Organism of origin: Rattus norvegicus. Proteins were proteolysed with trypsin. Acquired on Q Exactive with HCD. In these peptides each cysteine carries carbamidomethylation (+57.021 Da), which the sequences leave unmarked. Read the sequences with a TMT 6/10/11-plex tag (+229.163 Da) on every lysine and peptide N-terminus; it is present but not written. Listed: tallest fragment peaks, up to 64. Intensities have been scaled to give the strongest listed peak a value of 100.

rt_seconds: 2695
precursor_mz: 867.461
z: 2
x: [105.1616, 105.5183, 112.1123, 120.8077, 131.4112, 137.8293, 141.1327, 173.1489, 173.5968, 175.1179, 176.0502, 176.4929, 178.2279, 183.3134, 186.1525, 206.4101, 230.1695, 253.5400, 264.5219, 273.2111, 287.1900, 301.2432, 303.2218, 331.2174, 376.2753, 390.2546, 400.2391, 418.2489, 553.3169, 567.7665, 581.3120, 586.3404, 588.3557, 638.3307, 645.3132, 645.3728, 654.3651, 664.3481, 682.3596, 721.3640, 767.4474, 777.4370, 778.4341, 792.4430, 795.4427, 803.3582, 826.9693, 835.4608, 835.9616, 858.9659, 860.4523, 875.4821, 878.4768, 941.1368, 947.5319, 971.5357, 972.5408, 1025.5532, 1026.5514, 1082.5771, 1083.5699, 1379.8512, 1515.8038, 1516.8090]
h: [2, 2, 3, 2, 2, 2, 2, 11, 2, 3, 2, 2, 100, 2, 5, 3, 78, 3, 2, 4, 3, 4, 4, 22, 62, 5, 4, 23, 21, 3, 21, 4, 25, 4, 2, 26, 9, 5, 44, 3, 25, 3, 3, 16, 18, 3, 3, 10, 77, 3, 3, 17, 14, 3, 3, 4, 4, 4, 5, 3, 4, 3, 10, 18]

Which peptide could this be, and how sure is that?
TSYTIM(+15.99)FGPDK, probability 0.99

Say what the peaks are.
[(230.1695, "cleaved tag"), (303.2218, "a1"), (331.2174, "b1"), (376.2753, "y1"), (390.2546, "a2"), (400.2391, "b2-H2O"), (418.2489, "b2"), (553.3169, "a3"), (581.3120, "b3"), (588.3557, "y3"), (645.3728, "y4"), (654.3651, "a4"), (664.3481, "b4-H2O"), (682.3596, "b4"), (767.4474, "a5"), (777.4370, "b5-H2O"), (778.4341, "b5-H2O iso1"), (792.4430, "y5"), (795.4427, "b5"), (835.4608, "precursor-CH4SO++"), (875.4821, "y6-CH4SO"), (878.4768, "b6-CH4SO"), (1025.5532, "b7-CH4SO")]

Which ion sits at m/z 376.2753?
At m/z 376.2753: y1, corresponding to the last residue (K), charge 1+.

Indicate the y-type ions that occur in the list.
y1, y3, y4 and y5.

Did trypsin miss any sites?
No, none.